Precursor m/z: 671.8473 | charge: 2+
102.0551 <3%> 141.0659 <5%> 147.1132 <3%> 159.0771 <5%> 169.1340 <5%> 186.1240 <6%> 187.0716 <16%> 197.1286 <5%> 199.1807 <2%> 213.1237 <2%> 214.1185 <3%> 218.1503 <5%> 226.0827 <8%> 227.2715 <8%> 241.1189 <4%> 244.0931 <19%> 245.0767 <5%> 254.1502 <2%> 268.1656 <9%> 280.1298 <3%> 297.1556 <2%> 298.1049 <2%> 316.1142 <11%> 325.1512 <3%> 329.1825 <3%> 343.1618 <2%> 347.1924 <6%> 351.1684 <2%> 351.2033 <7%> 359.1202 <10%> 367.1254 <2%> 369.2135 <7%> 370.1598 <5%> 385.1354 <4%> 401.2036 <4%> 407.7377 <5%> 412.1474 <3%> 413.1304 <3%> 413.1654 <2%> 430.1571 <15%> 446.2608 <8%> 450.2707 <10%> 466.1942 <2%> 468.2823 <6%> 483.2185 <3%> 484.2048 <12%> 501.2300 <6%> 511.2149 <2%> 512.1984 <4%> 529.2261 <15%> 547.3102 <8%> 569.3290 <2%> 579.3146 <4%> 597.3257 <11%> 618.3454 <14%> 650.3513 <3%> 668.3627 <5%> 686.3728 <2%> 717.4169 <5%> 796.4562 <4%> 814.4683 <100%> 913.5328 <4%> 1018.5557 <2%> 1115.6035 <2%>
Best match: ADENVPVATVEAK
Certainty: 99%
Other possibilities: none in contention
Mods: none; Molecular formula: C57H95N15O22; Precursor mass error: +1.8 ppm; Matched intensity: 78%; Backbone bonds with an ion: 11 of 12; Order not fixed by the main ion series: A1-D2
Peak labels: Imm-E (102.0551), y1 (147.1132), a2 (159.0771), int. VP-CO (169.1340), int. NV-CO (186.1240), b2 (187.0716), int. VP (197.1286), int. NV (214.1185), y2 (218.1503), int. EN-H2O (226.0827), int. EN (244.0931), int. DE (245.0767), int. PVA (268.1656), b3-H2O (298.1049), b3 (316.1142), int. ENV-H2O (325.1512), y3-H2O (329.1825), int. ENV (343.1618), y3 (347.1924), int. DEN (359.1202), int. PVAT (369.2135), int. ATVE (401.2036), y8^2+ (407.7377), b4-H2O (412.1474), b4-NH3 (413.1304), b4 (430.1571), y4 (446.2608), int. PVATV (468.2823), a5 (501.2300), b5-H2O (511.2149), b5-NH3 (512.1984), b5 (529.2261), y5 (547.3102), int. PVATVE (597.3257), y6 (618.3454), y7 (717.4169), y8-H2O (796.4562), y8 (814.4683), y9 (913.5328)

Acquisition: Proteins were digested with trypsin. MS2 fragmentation method: HCD.